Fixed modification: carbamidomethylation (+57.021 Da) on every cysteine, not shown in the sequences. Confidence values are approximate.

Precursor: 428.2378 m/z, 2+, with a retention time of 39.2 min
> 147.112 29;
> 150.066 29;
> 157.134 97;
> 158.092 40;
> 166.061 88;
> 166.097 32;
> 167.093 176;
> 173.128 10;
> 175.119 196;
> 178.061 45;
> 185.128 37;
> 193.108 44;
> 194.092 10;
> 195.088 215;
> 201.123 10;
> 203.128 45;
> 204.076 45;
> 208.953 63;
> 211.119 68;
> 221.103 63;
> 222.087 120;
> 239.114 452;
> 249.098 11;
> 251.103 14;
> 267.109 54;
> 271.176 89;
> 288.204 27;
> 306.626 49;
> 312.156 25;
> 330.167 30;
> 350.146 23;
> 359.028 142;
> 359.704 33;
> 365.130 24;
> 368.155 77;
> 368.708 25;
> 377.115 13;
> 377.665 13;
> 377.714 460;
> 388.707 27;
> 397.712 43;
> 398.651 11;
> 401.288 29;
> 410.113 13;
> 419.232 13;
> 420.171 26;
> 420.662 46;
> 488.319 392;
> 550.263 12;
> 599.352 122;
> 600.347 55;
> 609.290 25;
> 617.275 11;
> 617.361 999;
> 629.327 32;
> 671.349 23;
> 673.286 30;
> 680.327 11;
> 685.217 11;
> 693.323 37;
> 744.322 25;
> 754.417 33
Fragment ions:
175.119	y_1 +R
288.204	y_2 +L
401.288	y_3 +I
488.319	y_4 +S
617.361	y_5 +E
754.417	y_6 +H
377.714	y_6++
239.114	b_2 +TH
368.155	b_3 +E
158.092	y_1-NH3
271.176	y_2-NH3
599.352	y_5-H2O
368.708	y_6-H2O++
221.103	b_2-H2O
350.146	b_3-H2O
550.263	b_5-H2O
211.119	a_2
419.232	prec-H2O++
173.128	SI-CO internal
201.123	SI internal
249.098	HE-H2O internal
267.109	HE internal
312.156	ESI-H2O internal
330.167	ESI internal
Likeliest peptide: THESILR
Assignment confidence: firm, 99%
Alternatives: none
Mods: none; Calculated mass: 854.4610 Da; Matched intensity: 65%; Bonds covered: 6 of 6; Protein: Cys/Met metabolism lyase (PLP-dependent) (Bd1386, Q6MN74); Location: 249-255; Protein's organism: Bdellovibrio bacteriovorus; Measured neutral mass: 854.461 Da; Order not shown by the fragments: none

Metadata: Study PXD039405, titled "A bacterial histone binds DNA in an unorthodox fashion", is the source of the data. Sample conditions: organism: Bdellovibrio bacteriovorus; material: cells; extract: whole cell extract; method: Q Exactive, HCD, 120 min gradient. Proteolytic enzyme: trypsin. Ion dissociation was performed by HCD.